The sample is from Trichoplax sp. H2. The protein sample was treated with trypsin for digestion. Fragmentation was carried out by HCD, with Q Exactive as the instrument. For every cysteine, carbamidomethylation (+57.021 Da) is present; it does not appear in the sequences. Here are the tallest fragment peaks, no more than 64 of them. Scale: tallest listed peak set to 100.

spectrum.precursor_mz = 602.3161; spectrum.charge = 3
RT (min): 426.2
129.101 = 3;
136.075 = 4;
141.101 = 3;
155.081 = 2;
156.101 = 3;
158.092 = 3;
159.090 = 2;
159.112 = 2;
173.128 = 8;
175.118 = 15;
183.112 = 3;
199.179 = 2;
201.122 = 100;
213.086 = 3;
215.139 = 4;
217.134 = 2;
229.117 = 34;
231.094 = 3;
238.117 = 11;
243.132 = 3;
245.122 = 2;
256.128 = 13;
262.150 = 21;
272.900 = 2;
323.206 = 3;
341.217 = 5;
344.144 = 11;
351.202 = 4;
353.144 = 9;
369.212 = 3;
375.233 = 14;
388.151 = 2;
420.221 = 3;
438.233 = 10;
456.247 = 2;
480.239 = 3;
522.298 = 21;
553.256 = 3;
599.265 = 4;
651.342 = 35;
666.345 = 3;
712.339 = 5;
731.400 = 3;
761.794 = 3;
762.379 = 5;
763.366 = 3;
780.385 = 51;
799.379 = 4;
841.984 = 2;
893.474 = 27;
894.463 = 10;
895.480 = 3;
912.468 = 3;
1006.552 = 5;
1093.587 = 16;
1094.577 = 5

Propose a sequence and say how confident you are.
* DLDPGTISLIEEFLSR, probability 0.99

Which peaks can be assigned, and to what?
internal PG (155.081), y1-17 (158.092), y1 (175.118), a2 (201.122), internal DP (213.086), internal TI (215.139), b2 (229.117), internal PGT-18 (238.117), internal IE (243.132), y2-17 (245.122), internal PGT (256.128), y2 (262.150), b3 (344.144), internal PGTI (369.212), y3 (375.233), y7-18(2+) (438.233), y4 (522.298), b6 (599.265), y5 (651.342), y13(2+) (731.400), y6-18 (762.379), y6-17 (763.366), y6 (780.385), b8 (799.379), y7 (893.474), b9 (912.468), y8 (1006.552), y9 (1093.587)

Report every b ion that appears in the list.
b2, b3, b6, b8 and b9.

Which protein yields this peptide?
Cytoplasmic FMR1-interacting protein (TRIADDRAFT_31791, B3S9J3, Trichoplax adhaerens), residues 578 to 593.

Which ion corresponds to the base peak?
It is a2 at m/z 201.122: the first 2 residues (DL), charge 1+, minus CO.